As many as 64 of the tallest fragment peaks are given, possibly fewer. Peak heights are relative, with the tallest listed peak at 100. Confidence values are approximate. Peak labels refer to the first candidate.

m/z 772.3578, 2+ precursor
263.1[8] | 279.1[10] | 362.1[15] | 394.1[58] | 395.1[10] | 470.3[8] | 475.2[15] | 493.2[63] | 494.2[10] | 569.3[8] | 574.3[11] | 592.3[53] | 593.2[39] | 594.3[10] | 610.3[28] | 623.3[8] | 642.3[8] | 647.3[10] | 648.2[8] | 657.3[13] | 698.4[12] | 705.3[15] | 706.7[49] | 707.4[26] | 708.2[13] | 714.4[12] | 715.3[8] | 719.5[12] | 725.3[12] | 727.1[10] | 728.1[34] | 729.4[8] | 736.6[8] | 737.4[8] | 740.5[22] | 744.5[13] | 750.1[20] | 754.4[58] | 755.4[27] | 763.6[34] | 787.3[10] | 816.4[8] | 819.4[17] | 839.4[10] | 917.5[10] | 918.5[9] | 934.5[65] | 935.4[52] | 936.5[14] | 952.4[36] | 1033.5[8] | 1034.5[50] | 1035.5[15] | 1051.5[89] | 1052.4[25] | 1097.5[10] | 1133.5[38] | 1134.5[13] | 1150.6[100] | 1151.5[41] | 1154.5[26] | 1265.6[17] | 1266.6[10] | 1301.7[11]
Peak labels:
279.1 → y2
394.1 → y3
493.2 → y4
592.3 → y5
705.3 → y6
819.4 → y7
934.5 → y8
1097.5 → y9
1154.5 → y10
1301.7 → y11
610.3 → b6
725.3 → b7
839.4 → b8
952.4 → b9
1051.5 → b10
1150.6 → b11
1265.6 → b12
475.2 → y4-H2O
574.3 → y5-H2O
917.5 → y8-NH3
642.3 → y11-H2O^2
707.4 → b7-H2O
1033.5 → b10-H2O
1034.5 → b10-NH3
1133.5 → b11-NH3
362.1 → a4
763.6 → precursor-H2O^2
395.1 → y3 iso1
494.2 → y4 iso1
708.2 → b7-H2O iso1
1035.5 → b10-NH3 iso1
1052.4 → b10 iso1
1134.5 → b11-NH3 iso1
1151.5 → b11 iso1
1266.6 → b12 iso1
Best candidate: GANFGYDNLVVDM[Oxidation]L
How sure: 99%
Modified residues: oxidation on M13; Elemental formula: C68H102N16O23S; Precursor error: -0.9 ppm; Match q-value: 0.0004; Protein match: 2-dehydro-3-deoxyphosphooctonate aldolase (kdsA, Q8XDE7); Position in protein: 169-182; Protein's organism: Escherichia coli; Precursor neutral mass: 1542.701 Da; Specificity: one end was not made by the enzyme; Residues the ladder does not order: G1-N3, M13-L14

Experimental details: The analysed material came from Escherichia coli. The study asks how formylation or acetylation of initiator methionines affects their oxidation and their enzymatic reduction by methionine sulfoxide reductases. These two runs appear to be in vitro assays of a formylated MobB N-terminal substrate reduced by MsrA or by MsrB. Sample details: method: C18 nanoLC, Orbitrap Fusion Lumos, positive mode, DDA CID. Proteolysis was carried out with trypsin. Fragmentation was done with CID. Fragments were measured at unit resolution, so match them within 0.5 m/z.